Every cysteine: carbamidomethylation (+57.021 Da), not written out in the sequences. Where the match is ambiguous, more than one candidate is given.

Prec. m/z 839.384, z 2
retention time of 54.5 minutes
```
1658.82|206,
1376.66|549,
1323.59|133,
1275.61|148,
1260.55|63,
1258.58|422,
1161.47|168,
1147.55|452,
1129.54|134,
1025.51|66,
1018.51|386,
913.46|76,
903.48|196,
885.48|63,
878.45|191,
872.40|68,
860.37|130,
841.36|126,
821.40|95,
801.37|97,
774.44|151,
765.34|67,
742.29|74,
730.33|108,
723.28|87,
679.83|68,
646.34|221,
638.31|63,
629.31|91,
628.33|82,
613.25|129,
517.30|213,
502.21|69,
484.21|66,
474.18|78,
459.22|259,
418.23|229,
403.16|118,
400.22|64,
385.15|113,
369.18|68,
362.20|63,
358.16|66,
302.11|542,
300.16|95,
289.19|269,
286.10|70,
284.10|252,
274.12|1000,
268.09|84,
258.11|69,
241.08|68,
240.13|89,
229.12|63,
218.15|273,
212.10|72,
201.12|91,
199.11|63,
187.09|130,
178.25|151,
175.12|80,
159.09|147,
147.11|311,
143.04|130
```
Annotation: 147.11 is y1 | 159.09 is Imm-W | 201.12 is y2-NH3 | 218.15 is y2 | 229.12 is internal-EV | 258.11 is internal-QE | 274.12 is a2 | 284.10 is b2-H2O | 289.19 is y3 | 300.16 is internal-VEA | 302.11 is b2 | 385.15 is b3-H2O | 400.22 is y4-H2O | 403.16 is b3 | 418.23 is y4 | 474.18 is internal-TQED | 502.21 is internal-EDEK | 517.30 is y5 | 628.33 is y6-H2O | 638.31 is y11^2+ | 646.34 is y6 | 679.83 is y12-H2O^2+ | 774.44 is y7 | 885.48 is y8-H2O | 903.48 is y8 | 1018.51 is y9 | 1129.54 is y10-H2O | 1147.55 is y10 | 1161.47 is b9 | 1258.58 is y11-NH3 | 1260.55 is b10 | 1275.61 is y11 | 1376.66 is y12
First choice: DWTQEDEKEVEAAK (high, 99%)
Mods: none; Elemental formula: C71H108N18O29; Share of listed intensity explained: 69%; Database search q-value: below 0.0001; Order taken from the database: D1-W2

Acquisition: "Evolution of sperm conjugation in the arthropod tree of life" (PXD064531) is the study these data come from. The sample: organism: Cuerna striata; material: spermatostyles (pooled from several males); extract: SDS-PAGE gel slice, in-gel tryptic digest; fraction: gel slice 2. The digest was prepared with trypsin. MS used: Orbitrap Fusion Lumos.